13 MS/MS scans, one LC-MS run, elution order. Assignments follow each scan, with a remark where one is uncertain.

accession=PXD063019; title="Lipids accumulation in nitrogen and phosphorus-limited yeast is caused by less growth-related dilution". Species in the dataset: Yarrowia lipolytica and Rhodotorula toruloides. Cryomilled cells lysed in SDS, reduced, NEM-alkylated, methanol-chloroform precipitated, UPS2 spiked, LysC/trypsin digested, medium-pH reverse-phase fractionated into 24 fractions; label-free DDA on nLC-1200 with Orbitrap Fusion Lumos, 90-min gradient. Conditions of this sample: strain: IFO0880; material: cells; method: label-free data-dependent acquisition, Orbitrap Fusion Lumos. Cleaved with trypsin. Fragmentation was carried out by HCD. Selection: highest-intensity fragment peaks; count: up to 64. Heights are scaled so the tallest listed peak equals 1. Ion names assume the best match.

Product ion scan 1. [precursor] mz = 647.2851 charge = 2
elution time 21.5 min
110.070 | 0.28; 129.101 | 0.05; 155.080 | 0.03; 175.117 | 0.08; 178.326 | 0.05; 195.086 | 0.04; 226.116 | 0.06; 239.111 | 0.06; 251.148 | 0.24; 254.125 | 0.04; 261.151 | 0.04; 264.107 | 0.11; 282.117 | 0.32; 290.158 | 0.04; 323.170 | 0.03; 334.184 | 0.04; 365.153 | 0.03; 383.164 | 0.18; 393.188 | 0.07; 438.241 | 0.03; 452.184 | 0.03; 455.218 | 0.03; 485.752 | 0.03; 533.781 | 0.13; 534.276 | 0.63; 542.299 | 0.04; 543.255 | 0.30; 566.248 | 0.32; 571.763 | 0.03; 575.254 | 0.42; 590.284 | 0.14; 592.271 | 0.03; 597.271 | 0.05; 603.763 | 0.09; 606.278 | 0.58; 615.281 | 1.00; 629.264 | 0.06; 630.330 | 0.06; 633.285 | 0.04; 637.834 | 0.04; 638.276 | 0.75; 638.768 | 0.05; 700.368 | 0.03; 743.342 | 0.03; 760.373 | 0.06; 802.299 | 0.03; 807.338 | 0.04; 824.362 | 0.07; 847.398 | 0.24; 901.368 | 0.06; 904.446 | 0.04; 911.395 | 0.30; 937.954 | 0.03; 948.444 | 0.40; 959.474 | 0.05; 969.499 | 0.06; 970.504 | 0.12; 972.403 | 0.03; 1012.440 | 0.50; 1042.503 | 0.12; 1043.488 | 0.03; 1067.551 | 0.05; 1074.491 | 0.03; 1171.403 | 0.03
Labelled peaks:
y1 +R: 175.117
y3 +AM[Oxidation]: 393.188
y6 +W[Dioxidation]NV: 824.362
y7 +S: 911.395
y8 +T: 1012.440
y9(2+) +H: 575.254
y10(2+) +G: 603.763
b3 +SGH: 282.117
b4 +T: 383.164
b7 +SW[Dioxidation]N: 802.299
b8 +V: 901.368
b9 +A: 972.403
y5-CH4SO: 542.299
y6-NH3: 807.338
y7-CH4SO: 847.398
y8-CH4SO: 948.444
y9-CH4SO(2+): 543.255
y9-H2O(2+): 566.248
y10-CH4SO(2+): 571.763
b3-H2O: 264.107
b4-H2O: 365.153
b5-H2O: 452.184
a3: 254.125
precursor-CH4SO(2+): 615.281
precursor-H2O(2+): 638.276
precursor-NH3(2+): 638.768
internal GH: 195.086
internal HT: 239.111
immonium H: 110.070
Sequence: SGHTSW[Dioxidation]NVAM[Oxidation]R [toss-up, 60%]
Observed mass: 1292.556 Da

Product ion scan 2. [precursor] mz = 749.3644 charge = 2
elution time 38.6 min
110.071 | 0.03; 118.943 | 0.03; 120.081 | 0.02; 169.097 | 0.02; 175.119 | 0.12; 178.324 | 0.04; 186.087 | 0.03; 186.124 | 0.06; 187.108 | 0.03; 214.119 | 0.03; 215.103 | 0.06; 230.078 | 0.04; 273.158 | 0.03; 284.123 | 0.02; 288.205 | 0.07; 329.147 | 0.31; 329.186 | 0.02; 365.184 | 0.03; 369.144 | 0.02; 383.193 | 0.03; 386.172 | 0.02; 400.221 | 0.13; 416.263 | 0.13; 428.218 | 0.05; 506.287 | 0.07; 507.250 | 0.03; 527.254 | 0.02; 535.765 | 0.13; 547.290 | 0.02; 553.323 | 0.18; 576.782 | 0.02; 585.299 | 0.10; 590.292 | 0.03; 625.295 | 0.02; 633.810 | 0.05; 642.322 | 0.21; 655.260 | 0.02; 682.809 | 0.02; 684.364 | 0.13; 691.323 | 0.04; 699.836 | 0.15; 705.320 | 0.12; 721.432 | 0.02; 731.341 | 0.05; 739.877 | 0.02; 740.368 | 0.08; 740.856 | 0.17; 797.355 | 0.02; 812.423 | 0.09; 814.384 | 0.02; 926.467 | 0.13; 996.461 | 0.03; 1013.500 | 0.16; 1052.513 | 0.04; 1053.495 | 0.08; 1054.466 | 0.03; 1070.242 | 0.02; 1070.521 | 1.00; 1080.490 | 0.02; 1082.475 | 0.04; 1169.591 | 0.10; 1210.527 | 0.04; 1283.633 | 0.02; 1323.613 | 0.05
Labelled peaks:
y1 +R: 175.119
y2 +I: 288.205
y3 +Q: 416.263
y4 +H: 553.323
y5 +M: 684.364
y6 +Q: 812.423
y7 +N: 926.467
y8 +S: 1013.500
y8(2+): 507.250
y9 +G: 1070.521
y9(2+): 535.765
y10 +V: 1169.591
y10(2+): 585.299
y11 +N: 1283.633
y11(2+): 642.322
y12(2+) +D: 699.836
b2 +VD: 215.103
b3 +N: 329.147
b4 +V: 428.218
b10: 1082.475
b11 +Q: 1210.527
b12 +I: 1323.613
y9-H2O: 1052.513
y9-NH3: 1053.495
y9-NH3(2+): 527.254
y10-NH3(2+): 576.782
y11-NH3(2+): 633.810
y12-NH3(2+): 691.323
a2: 187.108
a4: 400.221
precursor-H2O(2+): 740.368
precursor-NH3(2+): 740.856
internal NV-CO: 186.124
internal NV: 214.119
internal DN: 230.078
internal DNVG: 386.172
immonium H: 110.071
Sequence: VDNVGSNQMHQIR [near certain, 99%]
Monoisotopic mass: 1496.7154 Da
Bond coverage: 12 of 12
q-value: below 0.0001
Observed mass: 1496.714 Da

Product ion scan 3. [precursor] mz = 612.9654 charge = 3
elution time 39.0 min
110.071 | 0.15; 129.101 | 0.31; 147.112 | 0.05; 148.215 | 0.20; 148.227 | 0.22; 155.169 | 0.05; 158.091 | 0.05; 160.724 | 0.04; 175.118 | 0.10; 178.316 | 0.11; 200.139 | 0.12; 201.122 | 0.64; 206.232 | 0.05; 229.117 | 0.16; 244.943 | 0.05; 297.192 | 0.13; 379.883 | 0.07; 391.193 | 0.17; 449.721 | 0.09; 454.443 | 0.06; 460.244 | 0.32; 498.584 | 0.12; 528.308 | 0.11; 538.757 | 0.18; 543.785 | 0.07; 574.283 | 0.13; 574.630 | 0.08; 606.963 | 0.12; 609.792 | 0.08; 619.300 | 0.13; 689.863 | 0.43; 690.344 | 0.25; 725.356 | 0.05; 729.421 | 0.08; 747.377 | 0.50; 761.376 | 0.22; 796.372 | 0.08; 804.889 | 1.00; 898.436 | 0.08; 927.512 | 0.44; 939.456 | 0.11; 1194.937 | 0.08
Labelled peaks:
y1 +R: 175.118
y3 +SE: 391.193
y5 +LD: 619.300
y6 +A: 690.344
y7 +A: 761.376
y8 +H: 898.436
y8(2+): 449.721
y12(2+): 689.863
y13(2+) +N[Deamidated]: 747.377
y13(3+): 498.584
y14(2+) +D: 804.889
b2 +DI: 229.117
b8: 939.456
b9(2+) +H: 538.757
b10(2+) +A: 574.283
b11(2+) +A: 609.792
y1-NH3: 158.091
y14-NH3(2+): 796.372
a2: 201.122
precursor-H2O(3+): 606.963
immonium H: 110.071
Sequence: DIDN[Deamidated]NRPIHAALDSER [near certain, 98%]
Monoisotopic mass: 1835.8762 Da
Bond coverage: 9 of 15
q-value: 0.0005
Observed mass: 1835.874 Da

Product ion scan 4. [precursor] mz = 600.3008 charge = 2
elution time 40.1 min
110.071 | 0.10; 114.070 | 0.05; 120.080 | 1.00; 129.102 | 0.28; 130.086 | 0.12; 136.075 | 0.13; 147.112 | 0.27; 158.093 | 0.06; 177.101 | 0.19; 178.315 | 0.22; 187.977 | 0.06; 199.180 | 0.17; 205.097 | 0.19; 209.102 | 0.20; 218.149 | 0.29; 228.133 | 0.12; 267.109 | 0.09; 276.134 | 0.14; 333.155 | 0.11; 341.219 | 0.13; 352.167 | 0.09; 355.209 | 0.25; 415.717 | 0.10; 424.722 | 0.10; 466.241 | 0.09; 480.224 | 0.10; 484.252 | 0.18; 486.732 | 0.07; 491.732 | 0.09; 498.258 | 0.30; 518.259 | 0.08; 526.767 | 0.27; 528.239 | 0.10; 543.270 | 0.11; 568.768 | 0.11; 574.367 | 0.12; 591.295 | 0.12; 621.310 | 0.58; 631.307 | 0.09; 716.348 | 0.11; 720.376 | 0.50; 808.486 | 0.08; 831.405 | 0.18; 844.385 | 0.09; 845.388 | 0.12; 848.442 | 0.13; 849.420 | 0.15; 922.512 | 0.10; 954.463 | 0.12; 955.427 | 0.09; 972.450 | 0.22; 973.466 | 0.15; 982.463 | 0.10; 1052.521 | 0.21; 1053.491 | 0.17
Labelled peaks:
y1 +K: 147.112
y2 +A: 218.149
y3 +H: 355.209
y4 +E: 484.252
y5 +H: 621.310
y6 +V: 720.376
y7 +Q: 848.442
y7(2+): 424.722
y8(2+) +F: 498.258
y9 +G: 1052.521
y9(2+): 526.767
b2 +FG: 205.097
b3 +F: 352.167
b4 +Q: 480.224
b6 +VH: 716.348
b7 +E: 845.388
b8 +H: 982.463
b8(2+): 491.732
b9 +A: 1053.491
y1-H2O: 129.102
y1-NH3: 130.086
y4-H2O: 466.241
y7-NH3: 831.405
y7-H2O(2+): 415.717
y9-NH3(2+): 518.259
a2: 177.101
a8: 954.463
precursor-H2O(2+): 591.295
internal HA: 209.102
internal QV: 228.133
internal HE: 267.109
internal FQ: 276.134
internal GFQ: 333.155
immonium H: 110.071
immonium F: 120.080
Sequence: FGFQVHEHAK [near certain, 99%]
Monoisotopic mass: 1198.5883 Da
Bond coverage: 9 of 9
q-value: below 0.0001
Observed mass: 1198.587 Da

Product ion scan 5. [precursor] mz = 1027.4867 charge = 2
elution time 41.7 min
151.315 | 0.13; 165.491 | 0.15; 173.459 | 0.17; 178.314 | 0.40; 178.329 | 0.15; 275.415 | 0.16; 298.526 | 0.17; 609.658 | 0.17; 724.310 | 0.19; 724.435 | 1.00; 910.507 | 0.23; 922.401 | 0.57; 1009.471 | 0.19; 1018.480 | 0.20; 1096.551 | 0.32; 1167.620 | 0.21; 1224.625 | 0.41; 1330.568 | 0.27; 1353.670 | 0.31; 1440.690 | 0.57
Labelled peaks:
y8: 724.435
y10 +GE: 910.507
y12 +GE: 1096.551
y13 +A: 1167.620
y14 +G: 1224.625
y15 +E: 1353.670
y16 +S: 1440.690
precursor-H2O(2+): 1018.480
Sequence: AGAEGEVSEGAGEGEPPALGAAK [very likely, 90%]
Monoisotopic mass: 2052.9600 Da
Bond coverage: 7 of 22
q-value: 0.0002
Observed mass: 2052.959 Da

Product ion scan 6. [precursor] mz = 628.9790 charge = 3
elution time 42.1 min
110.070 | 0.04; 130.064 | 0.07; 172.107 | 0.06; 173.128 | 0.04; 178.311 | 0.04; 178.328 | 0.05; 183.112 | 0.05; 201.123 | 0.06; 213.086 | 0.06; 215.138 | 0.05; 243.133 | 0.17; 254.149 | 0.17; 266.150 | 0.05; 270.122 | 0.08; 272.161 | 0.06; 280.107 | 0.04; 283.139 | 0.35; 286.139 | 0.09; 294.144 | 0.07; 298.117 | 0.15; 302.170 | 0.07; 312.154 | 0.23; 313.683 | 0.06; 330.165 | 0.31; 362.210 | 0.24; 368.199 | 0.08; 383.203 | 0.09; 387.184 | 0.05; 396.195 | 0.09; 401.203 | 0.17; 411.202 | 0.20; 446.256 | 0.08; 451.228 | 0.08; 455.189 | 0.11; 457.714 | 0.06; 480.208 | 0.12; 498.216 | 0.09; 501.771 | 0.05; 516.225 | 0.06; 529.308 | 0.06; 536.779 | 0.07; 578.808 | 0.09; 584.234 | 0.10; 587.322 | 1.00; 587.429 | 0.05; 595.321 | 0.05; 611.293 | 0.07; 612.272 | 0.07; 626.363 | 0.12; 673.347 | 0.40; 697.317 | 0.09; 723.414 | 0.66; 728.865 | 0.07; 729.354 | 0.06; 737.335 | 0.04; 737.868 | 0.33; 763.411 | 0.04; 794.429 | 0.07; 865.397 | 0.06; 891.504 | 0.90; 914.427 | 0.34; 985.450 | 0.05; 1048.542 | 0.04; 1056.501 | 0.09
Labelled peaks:
y4: 529.308
y5 +P: 626.363
y5(2+): 313.683
y6 +P: 723.414
y6(2+): 362.210
y8 +PA: 891.504
y8(2+): 446.256
y11(2+) +PGQ: 587.322
y13(2+) +GD: 673.347
y14(2+) +E: 737.868
b2 +[Glu->pyro-Glu]-EW: 298.117
b3 +L: 411.202
y9-NH3(2+): 501.771
y11-NH3(2+): 578.808
y14-H2O(2+): 728.865
y14-NH3(2+): 729.354
b2-H2O: 280.107
a2: 270.122
a3: 383.203
internal DP: 213.086
internal LE-CO: 215.138
internal LE: 243.133
internal PAP: 266.150
internal PGQ: 283.139
internal PGQPA: 451.228
Sequence: [Glu->pyro-Glu]-EWLEGDPGQPAPPPERK [toss-up, 55%]; or [Glu->pyro-Glu]-EWIEGDPGQPAPPPERK [long shot, 15%]
Observed mass: 1883.915 Da

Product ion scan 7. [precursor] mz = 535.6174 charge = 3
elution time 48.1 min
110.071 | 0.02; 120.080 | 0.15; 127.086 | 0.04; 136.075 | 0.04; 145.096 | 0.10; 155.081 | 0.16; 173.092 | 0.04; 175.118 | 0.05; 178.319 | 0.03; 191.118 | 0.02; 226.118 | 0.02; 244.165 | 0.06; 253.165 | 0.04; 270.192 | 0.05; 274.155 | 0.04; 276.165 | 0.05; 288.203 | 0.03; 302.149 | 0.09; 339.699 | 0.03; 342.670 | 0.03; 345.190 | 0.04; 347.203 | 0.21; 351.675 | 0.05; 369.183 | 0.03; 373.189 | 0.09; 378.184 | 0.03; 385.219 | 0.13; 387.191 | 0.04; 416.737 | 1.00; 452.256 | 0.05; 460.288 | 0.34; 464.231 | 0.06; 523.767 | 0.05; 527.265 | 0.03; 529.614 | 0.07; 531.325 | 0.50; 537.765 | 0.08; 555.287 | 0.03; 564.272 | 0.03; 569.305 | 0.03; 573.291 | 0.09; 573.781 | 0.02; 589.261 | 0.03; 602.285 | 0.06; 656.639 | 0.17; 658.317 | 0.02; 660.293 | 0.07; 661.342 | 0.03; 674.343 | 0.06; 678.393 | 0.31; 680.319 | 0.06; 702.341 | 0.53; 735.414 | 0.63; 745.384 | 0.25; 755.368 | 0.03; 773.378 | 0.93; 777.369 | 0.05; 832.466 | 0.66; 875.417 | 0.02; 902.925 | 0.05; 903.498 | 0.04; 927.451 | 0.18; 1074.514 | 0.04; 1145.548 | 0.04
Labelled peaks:
y1 +R: 175.118
y2 +T: 276.165
y3 +A: 347.203
y4 +L: 460.288
y5 +A: 531.325
y6 +F: 678.393
y6(2+): 339.699
y7 +G: 735.414
y8 +P: 832.466
y8(2+): 416.737
y9 +A: 903.498
y9(2+): 452.256
b2 +IR: 270.192
b3 +N[Deamidated]: 385.219
b6 +STE: 702.341
b6(2+): 351.675
b7 +A: 773.378
b7(2+): 387.191
b9 +PG: 927.451
b9(2+): 464.231
b10 +F: 1074.514
b10(2+): 537.765
b11 +A: 1145.548
b2-NH3: 253.165
b2-NH3(2+): 127.086
b5-H2O: 555.287
b6-H2O(2+): 342.670
b7-H2O: 755.368
b7-H2O(2+): 378.184
b11-H2O(2+): 564.272
a6: 674.343
a7: 745.384
precursor-H2O(3+): 529.614
internal AT-CO: 145.096
internal PG: 155.081
internal AT: 173.092
internal APG: 226.118
internal PGF: 302.149
internal APGF: 373.189
immonium F: 120.080
Sequence: IRN[Deamidated]STEAPGFALATR [near certain, 99%]
Monoisotopic mass: 1603.8318 Da
Bond coverage: 11 of 14
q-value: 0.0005
Observed mass: 1603.830 Da

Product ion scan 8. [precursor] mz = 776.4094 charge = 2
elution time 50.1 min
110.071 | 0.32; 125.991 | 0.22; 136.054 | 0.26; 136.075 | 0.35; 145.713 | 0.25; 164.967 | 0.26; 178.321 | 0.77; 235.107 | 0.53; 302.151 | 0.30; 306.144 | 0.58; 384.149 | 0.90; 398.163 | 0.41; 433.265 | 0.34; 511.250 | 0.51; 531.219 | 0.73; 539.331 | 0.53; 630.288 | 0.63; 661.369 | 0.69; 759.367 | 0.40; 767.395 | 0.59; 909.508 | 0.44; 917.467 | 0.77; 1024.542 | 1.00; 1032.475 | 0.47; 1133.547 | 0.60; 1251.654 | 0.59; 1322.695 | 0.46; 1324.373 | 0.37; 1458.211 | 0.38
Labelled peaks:
y5: 539.331
y8 +EQI: 909.508
y9 +D: 1024.542
y11 +NL: 1251.654
y12 +A: 1322.695
b4-NH3: 398.163
b5-NH3: 511.250
precursor-H2O(2+): 767.395
immonium H: 110.071
Sequence: QTANLDEQIAALHK [very likely, 90%]
Monoisotopic mass: 1550.8053 Da
Bond coverage: 5 of 13
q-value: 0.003
Observed mass: 1550.804 Da

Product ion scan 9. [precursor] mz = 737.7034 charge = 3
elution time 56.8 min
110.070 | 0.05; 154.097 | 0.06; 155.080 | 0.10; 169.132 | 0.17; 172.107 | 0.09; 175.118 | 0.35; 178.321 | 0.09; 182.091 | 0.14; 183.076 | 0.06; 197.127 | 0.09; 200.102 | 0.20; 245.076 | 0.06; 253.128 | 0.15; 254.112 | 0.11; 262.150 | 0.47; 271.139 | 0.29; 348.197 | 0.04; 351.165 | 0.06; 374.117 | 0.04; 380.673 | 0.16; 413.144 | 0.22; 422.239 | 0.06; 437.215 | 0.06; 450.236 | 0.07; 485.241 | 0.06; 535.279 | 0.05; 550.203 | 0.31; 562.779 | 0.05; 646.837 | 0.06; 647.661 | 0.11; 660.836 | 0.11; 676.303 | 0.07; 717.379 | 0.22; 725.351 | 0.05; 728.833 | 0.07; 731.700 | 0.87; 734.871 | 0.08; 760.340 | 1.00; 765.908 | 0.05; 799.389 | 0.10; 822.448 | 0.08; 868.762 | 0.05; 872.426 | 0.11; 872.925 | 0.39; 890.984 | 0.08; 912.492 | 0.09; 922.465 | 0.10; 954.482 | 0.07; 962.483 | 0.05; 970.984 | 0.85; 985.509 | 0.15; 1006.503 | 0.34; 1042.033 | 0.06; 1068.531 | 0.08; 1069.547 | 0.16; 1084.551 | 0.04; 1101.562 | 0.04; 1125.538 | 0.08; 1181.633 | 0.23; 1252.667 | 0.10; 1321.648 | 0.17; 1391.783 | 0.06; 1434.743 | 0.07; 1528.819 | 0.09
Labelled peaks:
y1 +R: 175.118
y2 +S: 262.150
y3 +C[Trioxidation]: 413.144
y4 +H: 550.203
y6 +PI: 760.340
y6(2+): 380.673
y7(2+) +L: 437.215
y9 +PV: 1069.547
y9(2+): 535.279
y12(2+) +NRE: 734.871
y13(2+) +E: 799.389
y14(2+) +F: 872.925
y15(2+) +V: 922.465
y16(2+) +P: 970.984
y16(3+): 647.661
y17(2+) +A: 1006.503
b2 +QA: 200.102
b3 +A: 271.139
y8-H2O: 954.482
b2-H2O: 182.091
b2-NH3: 183.076
b3-H2O: 253.128
b3-NH3: 254.112
b4-NH3: 351.165
b5-NH3: 450.236
b10-NH3: 1125.538
b10-H2O(2+): 562.779
b12-NH3: 1321.648
b12-H2O(2+): 660.836
b13-NH3: 1434.743
b13-H2O(2+): 717.379
b14-H2O(2+): 765.908
b15-H2O(2+): 822.448
b16-H2O(2+): 890.984
a2: 172.107
precursor-H2O(3+): 731.700
internal PV-CO: 169.132
internal PV: 197.127
immonium H: 110.070
Sequence: QAAPVFENREPVLPIHC[Trioxidation]SR [very likely, 90%]
Monoisotopic mass: 2210.0902 Da
Bond coverage: 13 of 18
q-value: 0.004
Observed mass: 2210.088 Da

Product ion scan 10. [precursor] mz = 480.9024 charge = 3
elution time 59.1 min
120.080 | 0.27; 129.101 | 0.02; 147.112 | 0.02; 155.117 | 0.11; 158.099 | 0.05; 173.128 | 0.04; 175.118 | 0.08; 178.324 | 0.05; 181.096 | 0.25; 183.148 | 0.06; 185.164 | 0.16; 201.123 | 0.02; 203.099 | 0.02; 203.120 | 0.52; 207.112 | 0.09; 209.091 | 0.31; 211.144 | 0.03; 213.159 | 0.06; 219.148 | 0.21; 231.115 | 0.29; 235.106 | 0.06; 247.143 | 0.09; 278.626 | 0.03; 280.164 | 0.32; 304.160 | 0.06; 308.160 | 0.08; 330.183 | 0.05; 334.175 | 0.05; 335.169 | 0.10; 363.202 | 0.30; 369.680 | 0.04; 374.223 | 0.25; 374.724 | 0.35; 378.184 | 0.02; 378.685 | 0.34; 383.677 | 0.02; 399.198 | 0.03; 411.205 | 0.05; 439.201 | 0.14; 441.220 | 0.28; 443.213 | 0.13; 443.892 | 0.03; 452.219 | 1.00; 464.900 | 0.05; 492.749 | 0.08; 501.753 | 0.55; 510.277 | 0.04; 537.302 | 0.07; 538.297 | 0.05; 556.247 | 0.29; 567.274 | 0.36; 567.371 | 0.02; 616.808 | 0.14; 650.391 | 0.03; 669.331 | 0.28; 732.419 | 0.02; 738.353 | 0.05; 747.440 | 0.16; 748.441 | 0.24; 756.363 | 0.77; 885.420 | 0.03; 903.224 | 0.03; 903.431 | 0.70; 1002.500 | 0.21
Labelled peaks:
y1 +R: 175.118
y2 +E: 304.160
y3 +H: 441.220
y4 +D: 556.247
y4(2+): 278.626
y5 +L: 669.331
y5(2+): 335.169
y6 +S: 756.363
y6(2+): 378.685
y7 +F: 903.431
y7(2+): 452.219
y8 +V: 1002.500
y8(2+): 501.753
y9(2+) +M: 567.274
y10(2+) +V: 616.808
y11(3+) +P: 443.892
b2 +[Glu->pyro-Glu]-EP: 209.091
b3 +V: 308.160
b4 +M: 439.201
y6-H2O: 738.353
y6-H2O(2+): 369.680
y7-H2O: 885.420
y7-H2O(2+): 443.213
y8-H2O(2+): 492.749
a2: 181.096
a3: 280.164
a4: 411.205
internal SL-CO: 173.128
internal SL: 201.123
internal VM-CO: 203.120
internal FS-CO: 207.112
internal VF-CO: 219.148
internal VM: 231.115
internal FS: 235.106
internal VF: 247.143
internal VMV: 330.183
internal VFS: 334.175
internal MVF: 378.184
immonium F: 120.080
Sequence: [Glu->pyro-Glu]-EPVMVFSLDHER [likely, 75%]
Observed mass: 1439.685 Da

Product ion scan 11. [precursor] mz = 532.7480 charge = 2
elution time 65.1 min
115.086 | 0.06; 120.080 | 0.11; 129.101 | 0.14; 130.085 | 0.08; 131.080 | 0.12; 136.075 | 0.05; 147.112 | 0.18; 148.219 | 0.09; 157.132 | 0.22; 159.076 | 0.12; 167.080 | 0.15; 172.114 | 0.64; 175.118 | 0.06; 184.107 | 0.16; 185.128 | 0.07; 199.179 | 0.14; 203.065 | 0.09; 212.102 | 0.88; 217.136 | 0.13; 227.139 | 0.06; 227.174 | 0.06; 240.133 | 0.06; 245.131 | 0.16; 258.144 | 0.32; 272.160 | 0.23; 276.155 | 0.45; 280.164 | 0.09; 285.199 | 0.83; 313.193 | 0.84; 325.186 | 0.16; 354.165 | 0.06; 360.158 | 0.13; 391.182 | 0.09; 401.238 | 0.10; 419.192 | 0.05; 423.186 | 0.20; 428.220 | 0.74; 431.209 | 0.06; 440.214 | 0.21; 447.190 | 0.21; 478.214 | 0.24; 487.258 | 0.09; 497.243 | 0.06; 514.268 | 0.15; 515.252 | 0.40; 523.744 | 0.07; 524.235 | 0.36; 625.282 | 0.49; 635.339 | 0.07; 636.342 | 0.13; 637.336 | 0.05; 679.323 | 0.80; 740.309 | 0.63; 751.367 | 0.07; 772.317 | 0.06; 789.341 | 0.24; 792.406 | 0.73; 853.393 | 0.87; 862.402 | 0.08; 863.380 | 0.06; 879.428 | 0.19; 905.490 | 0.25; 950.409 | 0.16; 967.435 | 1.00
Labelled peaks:
y1 +K: 147.112
y2 +E: 276.155
y3 +D: 391.182
y4 +S: 478.214
y5 +F: 625.282
y6 +D: 740.309
y7 +L: 853.393
y8 +N: 967.435
b2 +PN: 212.102
b3 +L: 325.186
b4 +D: 440.214
b7 +FSD: 789.341
y1-H2O: 129.101
y1-NH3: 130.085
y2-H2O: 258.144
y8-NH3: 950.409
b4-NH3: 423.186
b7-NH3: 772.317
a2: 184.107
precursor-H2O(2+): 523.744
precursor-NH3(2+): 524.235
internal SD: 203.065
immonium F: 120.080
Sequence: PNLDFSDEK [near certain, 99%]
Monoisotopic mass: 1063.4822 Da
Bond coverage: 8 of 8
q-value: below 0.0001
Observed mass: 1063.481 Da

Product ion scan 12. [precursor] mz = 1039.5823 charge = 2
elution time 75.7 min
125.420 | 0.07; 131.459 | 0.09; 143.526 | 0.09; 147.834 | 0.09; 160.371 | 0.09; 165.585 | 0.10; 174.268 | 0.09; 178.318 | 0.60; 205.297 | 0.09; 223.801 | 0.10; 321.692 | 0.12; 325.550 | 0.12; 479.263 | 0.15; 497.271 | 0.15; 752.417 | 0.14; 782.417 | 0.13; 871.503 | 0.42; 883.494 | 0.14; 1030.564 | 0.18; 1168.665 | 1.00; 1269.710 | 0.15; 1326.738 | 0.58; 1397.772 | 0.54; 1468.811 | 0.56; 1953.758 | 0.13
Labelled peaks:
y8: 871.503
y11 +PSL: 1168.665
y12 +T: 1269.710
y13 +G: 1326.738
y14 +A: 1397.772
y15 +A: 1468.811
y18(2+) +PSL: 883.494
b6: 497.271
b6-H2O: 479.263
Sequence: IAAGPSLAAGTPSLPLTASNLR [very likely, 90%]
Monoisotopic mass: 2077.1532 Da
Bond coverage: 8 of 21
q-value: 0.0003
Observed mass: 2077.150 Da

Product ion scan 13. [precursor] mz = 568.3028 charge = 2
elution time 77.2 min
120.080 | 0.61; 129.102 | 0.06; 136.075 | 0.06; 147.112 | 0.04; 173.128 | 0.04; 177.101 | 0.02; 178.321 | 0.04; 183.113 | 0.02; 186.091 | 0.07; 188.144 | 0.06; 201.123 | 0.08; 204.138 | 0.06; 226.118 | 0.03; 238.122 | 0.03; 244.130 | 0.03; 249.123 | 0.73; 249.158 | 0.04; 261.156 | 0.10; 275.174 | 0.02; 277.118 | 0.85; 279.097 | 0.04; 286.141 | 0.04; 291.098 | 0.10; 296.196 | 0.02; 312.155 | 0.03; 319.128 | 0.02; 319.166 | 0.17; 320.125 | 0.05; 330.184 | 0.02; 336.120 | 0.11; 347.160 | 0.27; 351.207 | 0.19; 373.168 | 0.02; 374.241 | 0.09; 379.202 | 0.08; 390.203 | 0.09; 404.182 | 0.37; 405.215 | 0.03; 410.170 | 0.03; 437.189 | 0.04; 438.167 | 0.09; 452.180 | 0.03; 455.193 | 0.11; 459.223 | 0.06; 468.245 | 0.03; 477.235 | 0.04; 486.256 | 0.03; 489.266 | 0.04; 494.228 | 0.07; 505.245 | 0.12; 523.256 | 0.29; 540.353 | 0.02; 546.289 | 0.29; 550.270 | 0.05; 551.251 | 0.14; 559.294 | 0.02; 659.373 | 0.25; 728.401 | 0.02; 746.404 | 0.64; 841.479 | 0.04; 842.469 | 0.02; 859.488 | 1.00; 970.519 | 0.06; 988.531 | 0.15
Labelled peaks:
y1 +K: 147.112
y2 +N: 261.156
y3 +L: 374.241
y4 +D: 489.266
y5 +G: 546.289
y6 +L: 659.373
y7 +S: 746.404
y8 +L: 859.488
y9 +E: 988.531
b2 +FE: 277.118
b3 +L: 390.203
b4 +S: 477.235
y1-H2O: 129.102
y2-NH3: 244.130
y7-H2O: 728.401
y8-H2O: 841.479
y8-NH3: 842.469
y9-H2O: 970.519
y9-NH3(2+): 486.256
b4-H2O: 459.223
a2: 249.123
precursor-H2O(2+): 559.294
internal LS-CO: 173.128
internal LS-H2O: 183.113
internal LS: 201.123
internal LGD: 286.141
immonium F: 120.080
Sequence: FELSLGDLNK [near certain, 99%]
Monoisotopic mass: 1134.5921 Da
Bond coverage: 9 of 9
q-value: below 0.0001
Protein's organism: Rhodotorula toruloides
Observed mass: 1134.591 Da